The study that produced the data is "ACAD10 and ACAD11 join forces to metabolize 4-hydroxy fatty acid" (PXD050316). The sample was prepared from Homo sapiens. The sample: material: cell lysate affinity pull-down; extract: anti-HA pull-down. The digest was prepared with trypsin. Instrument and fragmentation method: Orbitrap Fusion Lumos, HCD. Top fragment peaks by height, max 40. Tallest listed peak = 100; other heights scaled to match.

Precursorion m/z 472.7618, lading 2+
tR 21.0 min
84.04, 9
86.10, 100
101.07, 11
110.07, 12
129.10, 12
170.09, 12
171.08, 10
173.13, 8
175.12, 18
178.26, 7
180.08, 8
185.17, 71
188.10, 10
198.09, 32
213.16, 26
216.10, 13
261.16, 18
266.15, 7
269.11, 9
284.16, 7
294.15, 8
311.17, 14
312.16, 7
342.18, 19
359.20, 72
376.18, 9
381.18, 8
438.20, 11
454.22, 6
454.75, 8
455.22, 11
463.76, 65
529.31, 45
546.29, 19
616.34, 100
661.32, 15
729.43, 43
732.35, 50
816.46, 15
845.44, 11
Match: QSLSTVGPR
Certainty: near certain, 99%
Mods: none
Chemical formula: C39H69N13O14
Precursor error: +0.4 ppm
Matched intensity: 41%
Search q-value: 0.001
From protein: U4/U6.U5 tri-snRNP-associated protein 1 (SART1, O43290)
Location: 377-385
Peptide ends: one end was not made by the enzyme
Order not fixed by the main ion series: L3-S4, T5-P8
Interpreted peaks: 84.04 = imm(Q-17); 86.10 = imm(L/I); 101.07 = a(1); 175.12 = y(1); 188.10 = a(2); 198.09 = b(2)-18; 216.10 = b(2); 311.17 = b(3)-18; 312.16 = b(3)-17; 463.76 = prec-18^2+; 529.31 = y(5); 729.43 = y(7); 816.46 = y(8)